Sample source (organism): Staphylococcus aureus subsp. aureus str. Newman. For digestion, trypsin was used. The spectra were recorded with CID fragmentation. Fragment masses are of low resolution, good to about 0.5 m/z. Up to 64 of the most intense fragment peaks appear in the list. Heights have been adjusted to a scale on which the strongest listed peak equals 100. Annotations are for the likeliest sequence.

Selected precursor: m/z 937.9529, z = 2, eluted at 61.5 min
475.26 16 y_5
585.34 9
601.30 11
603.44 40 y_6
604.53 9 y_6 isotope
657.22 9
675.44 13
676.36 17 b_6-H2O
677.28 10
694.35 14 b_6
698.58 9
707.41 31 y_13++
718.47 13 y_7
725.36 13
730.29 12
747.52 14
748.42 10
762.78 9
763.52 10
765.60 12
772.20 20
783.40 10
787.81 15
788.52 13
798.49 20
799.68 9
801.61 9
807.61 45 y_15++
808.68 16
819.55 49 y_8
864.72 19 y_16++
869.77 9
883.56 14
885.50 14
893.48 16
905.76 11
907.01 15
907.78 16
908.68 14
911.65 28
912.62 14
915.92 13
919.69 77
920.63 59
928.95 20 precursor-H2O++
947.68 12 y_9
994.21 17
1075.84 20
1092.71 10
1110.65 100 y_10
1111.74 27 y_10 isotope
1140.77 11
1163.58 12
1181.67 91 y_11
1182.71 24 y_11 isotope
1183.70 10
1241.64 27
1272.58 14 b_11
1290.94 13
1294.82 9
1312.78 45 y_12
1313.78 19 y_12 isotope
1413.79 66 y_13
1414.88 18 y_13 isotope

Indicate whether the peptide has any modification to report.
None to report.

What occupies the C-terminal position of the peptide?
Lysine, K.

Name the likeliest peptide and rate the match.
{"FNAETMAYQTDKGTGIK": 0.99}